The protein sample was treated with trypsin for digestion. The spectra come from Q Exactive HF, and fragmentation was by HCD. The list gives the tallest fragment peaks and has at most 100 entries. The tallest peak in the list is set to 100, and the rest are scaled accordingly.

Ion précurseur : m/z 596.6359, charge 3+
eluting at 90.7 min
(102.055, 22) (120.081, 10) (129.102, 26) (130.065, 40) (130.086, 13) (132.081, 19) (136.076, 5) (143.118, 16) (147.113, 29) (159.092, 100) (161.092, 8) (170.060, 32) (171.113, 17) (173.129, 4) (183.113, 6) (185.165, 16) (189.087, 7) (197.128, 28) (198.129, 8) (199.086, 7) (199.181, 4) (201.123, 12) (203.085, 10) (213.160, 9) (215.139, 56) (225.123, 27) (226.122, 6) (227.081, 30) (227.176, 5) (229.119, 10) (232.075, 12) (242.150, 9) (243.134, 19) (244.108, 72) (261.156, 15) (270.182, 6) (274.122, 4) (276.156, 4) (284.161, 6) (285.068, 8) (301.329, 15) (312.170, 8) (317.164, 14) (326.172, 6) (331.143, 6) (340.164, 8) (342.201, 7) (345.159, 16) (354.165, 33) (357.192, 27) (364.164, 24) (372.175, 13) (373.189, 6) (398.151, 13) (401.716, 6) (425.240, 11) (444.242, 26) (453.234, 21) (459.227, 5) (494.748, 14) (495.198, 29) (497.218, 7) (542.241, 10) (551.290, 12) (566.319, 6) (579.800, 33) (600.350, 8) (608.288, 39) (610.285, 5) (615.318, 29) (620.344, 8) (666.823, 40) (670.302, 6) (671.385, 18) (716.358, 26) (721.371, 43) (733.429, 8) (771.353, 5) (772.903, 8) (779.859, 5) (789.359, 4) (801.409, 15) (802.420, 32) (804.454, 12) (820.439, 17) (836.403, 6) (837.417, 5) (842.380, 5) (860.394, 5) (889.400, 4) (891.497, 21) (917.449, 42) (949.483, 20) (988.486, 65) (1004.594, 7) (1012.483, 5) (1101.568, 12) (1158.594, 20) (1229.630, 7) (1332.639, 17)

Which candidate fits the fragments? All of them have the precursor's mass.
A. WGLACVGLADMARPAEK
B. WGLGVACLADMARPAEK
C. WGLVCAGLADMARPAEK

WGLVCAGLADMARPAEK, labeled C. Matched b and y ions: 21 for A, 19 for B and 24 for C.

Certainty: 99%
Matched peaks:
159.092,immonium W
244.108,b2
988.486,y9
917.449,y8
666.823,y13 2+
579.800,y11 2+
802.420,y7
615.318,y12 2+
147.113,y1
357.192,b3
444.242,y4
129.102,y1-H2O
716.358,y14 2+
102.055,immonium E
1158.594,y11
671.385,y6
171.113,internal GL
1332.639,y13
143.118,internal GL-CO
345.159,internal CAGL
185.165,internal LV-CO
801.409,y16 2+
494.748,y9 2+
130.086,y1-NH3
551.290,y10 2+
232.075,internal CAG
1101.568,y10
203.085,internal VC
242.150,internal AGL
213.160,internal LV
600.350,y5
772.903,y15 2+
1229.630,y12
373.189,internal GLVC
331.143,internal VCAG
270.182,internal GLV
401.716,y7 2+
459.227,y8 2+
274.122,internal VCA
276.156,y2